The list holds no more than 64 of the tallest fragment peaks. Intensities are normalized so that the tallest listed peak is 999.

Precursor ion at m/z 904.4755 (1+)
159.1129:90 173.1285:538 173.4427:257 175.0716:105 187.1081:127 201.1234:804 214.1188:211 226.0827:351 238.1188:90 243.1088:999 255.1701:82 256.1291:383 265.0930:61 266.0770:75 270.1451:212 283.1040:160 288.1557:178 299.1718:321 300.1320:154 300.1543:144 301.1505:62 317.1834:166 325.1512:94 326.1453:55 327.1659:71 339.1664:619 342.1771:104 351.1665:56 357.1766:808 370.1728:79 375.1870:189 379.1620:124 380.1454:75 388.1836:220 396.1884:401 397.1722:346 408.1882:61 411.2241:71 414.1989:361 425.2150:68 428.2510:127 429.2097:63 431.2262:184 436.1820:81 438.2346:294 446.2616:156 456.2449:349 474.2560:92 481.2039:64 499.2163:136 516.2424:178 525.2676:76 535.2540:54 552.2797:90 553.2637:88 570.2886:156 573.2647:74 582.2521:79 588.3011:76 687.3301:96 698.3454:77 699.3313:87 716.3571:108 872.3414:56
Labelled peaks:
mz,ion
317.1834,y3
431.2262,y4
201.1234,b2
288.1557,b3
375.1870,b4
474.2560,b5
588.3011,b6
716.3571,b7
299.1718,y3-H2O
414.1989,y4-NH3
687.3301,y7-NH3
357.1766,b4-H2O
456.2449,b5-H2O
570.2886,b6-H2O
698.3454,b7-H2O
699.3313,b7-NH3
173.1285,a2
446.2616,a5
300.1320,internal NQG
301.1505,internal SVN
342.1771,internal VNQ
388.1836,internal SSVN
429.2097,internal SVNQ
Best candidate: TVSSVNQGL
Confidence in the match: secure, 99%
Alternatives: nothing close
Mods: none; Elemental formula: C37H65N11O15; Error: +2.3 ppm; Cleavages seen: 6 of 8; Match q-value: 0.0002; From protein: Mucin-16 (MUC16, Q8WXI7); Protein positions: 4301-4309; Protein's organism: Homo sapiens

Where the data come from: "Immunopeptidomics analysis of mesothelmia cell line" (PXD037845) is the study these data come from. The biological material was derived from Homo sapiens. No protease was used to prepare these peptides. Mass spectrometer: Orbitrap Fusion.